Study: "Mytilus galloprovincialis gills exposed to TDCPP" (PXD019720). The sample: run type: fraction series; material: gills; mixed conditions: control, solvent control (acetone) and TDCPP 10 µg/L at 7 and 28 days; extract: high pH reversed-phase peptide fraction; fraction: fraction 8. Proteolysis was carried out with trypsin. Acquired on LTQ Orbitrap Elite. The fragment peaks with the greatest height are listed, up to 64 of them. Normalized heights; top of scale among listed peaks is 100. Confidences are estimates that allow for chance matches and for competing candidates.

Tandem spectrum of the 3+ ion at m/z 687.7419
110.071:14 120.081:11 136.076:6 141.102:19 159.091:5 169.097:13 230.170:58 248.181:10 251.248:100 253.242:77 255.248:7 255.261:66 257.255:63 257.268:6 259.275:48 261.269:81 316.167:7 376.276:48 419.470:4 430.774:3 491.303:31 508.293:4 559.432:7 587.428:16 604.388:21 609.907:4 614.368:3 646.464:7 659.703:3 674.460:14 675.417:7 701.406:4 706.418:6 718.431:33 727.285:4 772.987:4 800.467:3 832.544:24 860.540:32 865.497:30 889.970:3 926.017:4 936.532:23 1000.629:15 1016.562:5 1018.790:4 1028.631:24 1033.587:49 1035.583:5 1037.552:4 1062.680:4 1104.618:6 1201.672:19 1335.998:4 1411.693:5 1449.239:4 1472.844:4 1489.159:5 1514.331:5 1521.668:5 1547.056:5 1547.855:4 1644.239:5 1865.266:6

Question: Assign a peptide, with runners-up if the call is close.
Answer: (+229.16)-K(+229.16)SWPAPAFNLDK(+229.16)
Match confidence: 99%

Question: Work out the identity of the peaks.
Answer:
- 230.170: whole tag
- 1033.587: y7
- 376.276: y1
- 718.431: y4
- 860.540: b3
- 491.303: y2
- 865.497: y5
- 832.544: a3
- 1028.631: b5
- 936.532: y6
- 604.388: y3
- 1201.672: y9
- 587.428: b1
- 1000.629: a5
- 674.460: b2
- 120.081: imm. F
- 559.432: a1
- 646.464: a2
- 316.167: internal PAF
- 1104.618: y8
- 1016.562: y7-17
- 159.091: imm. W
- 508.293: y7-18(2+)
- 701.406: y4-17
- 430.774: b3(2+)